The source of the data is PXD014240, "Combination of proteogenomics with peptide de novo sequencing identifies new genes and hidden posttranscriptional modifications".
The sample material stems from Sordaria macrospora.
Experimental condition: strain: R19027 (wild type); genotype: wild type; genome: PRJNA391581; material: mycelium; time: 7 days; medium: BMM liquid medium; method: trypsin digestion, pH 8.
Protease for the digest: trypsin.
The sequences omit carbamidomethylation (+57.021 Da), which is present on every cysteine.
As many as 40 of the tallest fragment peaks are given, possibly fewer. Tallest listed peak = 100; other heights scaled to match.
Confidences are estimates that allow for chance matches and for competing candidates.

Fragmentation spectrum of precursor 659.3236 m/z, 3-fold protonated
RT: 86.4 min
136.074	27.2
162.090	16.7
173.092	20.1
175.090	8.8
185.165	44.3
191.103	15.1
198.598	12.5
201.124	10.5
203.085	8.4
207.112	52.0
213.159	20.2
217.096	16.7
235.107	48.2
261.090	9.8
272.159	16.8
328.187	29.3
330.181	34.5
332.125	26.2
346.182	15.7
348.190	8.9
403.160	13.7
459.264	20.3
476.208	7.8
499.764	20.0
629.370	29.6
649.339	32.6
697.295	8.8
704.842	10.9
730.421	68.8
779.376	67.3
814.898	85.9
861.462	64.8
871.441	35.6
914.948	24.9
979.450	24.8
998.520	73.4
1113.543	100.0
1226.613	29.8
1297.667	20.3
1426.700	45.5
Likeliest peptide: FSLAMEAIDHMTGLLGNR
ID confidence: 90%
Molecular formula: C85H138N24O26S2; Error: -8.4 ppm; Intensity explained: 82%; Bonds covered: 14 of 17; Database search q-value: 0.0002; Protein: Phosphoketolase (SMACR_06396, A0A8S8ZI62); Neutral mass: 1974.949 Da
Assigned peaks: internal-AM-CO at 175.090 | internal-SL at 201.124 | internal-AM at 203.085 | a2 at 207.112 | b2-H2O at 217.096 | b2 at 235.107 | internal-ME at 261.090 | internal-SLA at 272.159 | b3-H2O at 330.181 | internal-AME at 332.125 | y3 at 346.182 | b3 at 348.190 | internal-AMEA at 403.160 | y4 at 459.264 | y9++ at 499.764 | y6 at 629.370 | y12++ at 649.339 | y13-H2O++ at 704.842 | y7 at 730.421 | y14++ at 779.376 | y15++ at 814.898 | y8 at 861.462 | y16++ at 871.441 | y17++ at 914.948 | y9 at 998.520 | y10 at 1113.543 | y11 at 1226.613 | y12 at 1297.667 | y13 at 1426.700